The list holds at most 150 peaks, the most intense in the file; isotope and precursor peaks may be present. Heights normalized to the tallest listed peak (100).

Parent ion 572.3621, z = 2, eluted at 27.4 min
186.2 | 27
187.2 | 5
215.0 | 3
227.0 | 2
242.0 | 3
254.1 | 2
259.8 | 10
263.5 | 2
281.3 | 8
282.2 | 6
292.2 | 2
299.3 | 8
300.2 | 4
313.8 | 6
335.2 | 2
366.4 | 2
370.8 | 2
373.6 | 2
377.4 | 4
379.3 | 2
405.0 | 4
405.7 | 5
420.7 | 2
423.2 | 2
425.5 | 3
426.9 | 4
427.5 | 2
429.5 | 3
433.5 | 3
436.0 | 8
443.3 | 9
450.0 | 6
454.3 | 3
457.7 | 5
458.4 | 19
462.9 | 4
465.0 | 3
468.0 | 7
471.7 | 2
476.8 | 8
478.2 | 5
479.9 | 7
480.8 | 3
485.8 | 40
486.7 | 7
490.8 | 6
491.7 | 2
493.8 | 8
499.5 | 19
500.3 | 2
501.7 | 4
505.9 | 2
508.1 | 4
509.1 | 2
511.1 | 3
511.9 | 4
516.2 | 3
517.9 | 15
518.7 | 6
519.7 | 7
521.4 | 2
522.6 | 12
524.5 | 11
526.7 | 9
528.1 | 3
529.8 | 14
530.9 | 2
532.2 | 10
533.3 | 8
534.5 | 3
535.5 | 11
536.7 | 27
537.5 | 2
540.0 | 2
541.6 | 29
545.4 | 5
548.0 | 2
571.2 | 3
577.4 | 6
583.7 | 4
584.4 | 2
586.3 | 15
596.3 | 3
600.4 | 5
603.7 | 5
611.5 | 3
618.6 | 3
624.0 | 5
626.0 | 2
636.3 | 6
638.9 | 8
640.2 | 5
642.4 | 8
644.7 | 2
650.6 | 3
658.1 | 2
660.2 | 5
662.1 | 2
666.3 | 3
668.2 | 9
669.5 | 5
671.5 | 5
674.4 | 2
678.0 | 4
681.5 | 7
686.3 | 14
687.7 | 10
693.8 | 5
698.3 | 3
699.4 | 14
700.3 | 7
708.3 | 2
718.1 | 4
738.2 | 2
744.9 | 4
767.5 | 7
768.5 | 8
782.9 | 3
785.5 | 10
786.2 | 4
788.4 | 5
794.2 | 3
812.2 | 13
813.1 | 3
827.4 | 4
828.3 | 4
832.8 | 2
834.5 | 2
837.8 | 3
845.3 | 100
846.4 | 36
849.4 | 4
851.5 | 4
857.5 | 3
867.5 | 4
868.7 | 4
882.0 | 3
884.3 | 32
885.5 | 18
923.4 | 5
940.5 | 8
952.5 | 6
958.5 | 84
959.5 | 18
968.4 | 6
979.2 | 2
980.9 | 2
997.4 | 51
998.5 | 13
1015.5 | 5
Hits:
1. [Carbamidomethyl]-KLGSKDVVIK (tentative)
2. K[Carbamidomethyl]LGSKDVVIK (doubtful)
The doubt is over which residue is modified.
Peak assignments for the first candidate:
y4: 458.4
y7: 788.4
y8: 845.3
y9: 958.5
b1: 186.2
b2: 299.3
b4: 443.3
b6: 686.3
b7: 785.5
b8: 884.3
b9: 997.4
y9-H2O: 940.5
b2-H2O: 281.3
b6-H2O: 668.2
y8 M+1: 846.4
b8 M+1: 885.5
y9 M+1: 959.5
b9 M+1: 998.5

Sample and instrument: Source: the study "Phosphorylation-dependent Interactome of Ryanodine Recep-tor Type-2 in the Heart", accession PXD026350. Sample species: Mus musculus. Digestion: trypsin. Tandem mass spectra were obtained on LTQ Orbitrap Discovery by means of CID fragmentation. Expect fragment mass errors of up to 0.5 m/z.